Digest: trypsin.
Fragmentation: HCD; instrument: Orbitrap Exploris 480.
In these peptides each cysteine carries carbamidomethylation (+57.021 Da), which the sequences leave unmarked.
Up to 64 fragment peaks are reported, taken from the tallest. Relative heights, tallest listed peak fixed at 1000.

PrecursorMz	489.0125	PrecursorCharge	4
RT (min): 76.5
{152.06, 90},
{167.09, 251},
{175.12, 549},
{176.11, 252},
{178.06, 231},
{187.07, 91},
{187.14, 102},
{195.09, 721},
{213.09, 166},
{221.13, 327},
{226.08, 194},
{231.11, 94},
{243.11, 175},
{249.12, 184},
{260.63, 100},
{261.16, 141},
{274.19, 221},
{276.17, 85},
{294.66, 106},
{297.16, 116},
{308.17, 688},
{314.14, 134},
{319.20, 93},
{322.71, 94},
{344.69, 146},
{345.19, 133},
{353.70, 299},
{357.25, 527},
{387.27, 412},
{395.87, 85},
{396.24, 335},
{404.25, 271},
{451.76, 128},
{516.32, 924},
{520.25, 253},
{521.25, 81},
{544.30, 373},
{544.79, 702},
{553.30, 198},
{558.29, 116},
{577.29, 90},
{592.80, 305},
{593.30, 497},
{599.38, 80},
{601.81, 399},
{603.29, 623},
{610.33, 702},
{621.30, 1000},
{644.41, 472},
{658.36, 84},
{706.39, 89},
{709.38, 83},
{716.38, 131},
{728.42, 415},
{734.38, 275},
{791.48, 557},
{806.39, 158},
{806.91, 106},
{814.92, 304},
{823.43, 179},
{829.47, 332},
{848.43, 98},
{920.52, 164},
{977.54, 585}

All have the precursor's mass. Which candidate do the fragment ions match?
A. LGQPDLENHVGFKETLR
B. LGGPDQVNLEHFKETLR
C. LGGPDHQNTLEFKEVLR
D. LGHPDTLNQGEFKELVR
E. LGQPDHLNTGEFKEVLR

Choice D (LGHPDTLNQGEFKELVR). Matched b and y ions stand at 1 for A, 2 for B, 9 for C, 19 for D and 9 for E.

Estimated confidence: secure
Identified fragments: 175.12 (y1); 274.19 (y2); 387.27 (y3); 516.32 (y4); 644.41 (y5); 322.71 (y5(2+)); 791.48 (y6); 396.24 (y6(2+)); 920.52 (y7); 977.54 (y8); 553.30 (y9(2+)); 610.33 (y10(2+)); 823.43 (y14(2+)); 308.17 (b3); 520.25 (b5); 260.63 (b5(2+)); 621.30 (b6); 734.38 (b7); 848.43 (b8); 451.76 (y7-18(2+)); 544.30 (y9-18(2+)); 544.79 (y9-17(2+)); 601.81 (y10-17(2+)); 658.36 (y11-17(2+)); 814.92 (y14-17(2+)); 603.29 (b6-18); 716.38 (b7-18); 593.30 (a6); 706.39 (a7); 167.09 (int(GH-28)); 187.07 (int(GE)); 195.09 (int(GH)); 213.09 (int(PD)); 243.11 (int(NQ)); 276.17 (int(FK)); 314.14 (int(PDT))